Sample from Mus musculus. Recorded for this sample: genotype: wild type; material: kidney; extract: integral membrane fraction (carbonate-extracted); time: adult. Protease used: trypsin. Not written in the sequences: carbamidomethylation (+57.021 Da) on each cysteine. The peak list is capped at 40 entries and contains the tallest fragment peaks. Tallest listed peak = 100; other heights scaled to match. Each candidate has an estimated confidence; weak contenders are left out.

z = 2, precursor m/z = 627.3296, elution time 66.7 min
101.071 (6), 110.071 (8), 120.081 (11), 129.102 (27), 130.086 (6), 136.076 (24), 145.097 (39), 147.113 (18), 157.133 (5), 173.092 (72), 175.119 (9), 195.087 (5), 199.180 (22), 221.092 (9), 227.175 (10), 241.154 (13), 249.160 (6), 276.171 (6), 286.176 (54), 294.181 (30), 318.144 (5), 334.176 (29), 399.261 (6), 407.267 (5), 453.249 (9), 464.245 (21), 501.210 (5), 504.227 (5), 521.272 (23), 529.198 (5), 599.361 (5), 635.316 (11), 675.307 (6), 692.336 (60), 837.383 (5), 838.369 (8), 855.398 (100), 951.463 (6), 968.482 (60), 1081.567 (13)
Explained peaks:
m/z 147.113: y1
m/z 464.245: y4
m/z 521.272: y5
m/z 635.316: y6
m/z 692.336: y7
m/z 855.398: y8
m/z 968.482: y9
m/z 1081.567: y10
m/z 173.092: b2
m/z 286.176: b3
m/z 399.261: b4
m/z 129.102: y1-H2O
m/z 130.086: y1-NH3
m/z 675.307: y7-NH3
m/z 838.369: y8-NH3
m/z 951.463: y9-NH3
m/z 145.097: a2
m/z 199.180: internal-IL-CO
m/z 221.092: internal-YG
m/z 227.175: internal-IL
m/z 318.144: internal-PGY
m/z 334.176: internal-LYG
m/z 136.076: imm. Y
Top candidate: TAILYGNGPGYK
Conf.: near certain
Elemental formula: C58H88N14O17
Share of listed intensity explained: 82%
Cleavages seen: 8 of 11
Peptide ends: one end was not made by the enzyme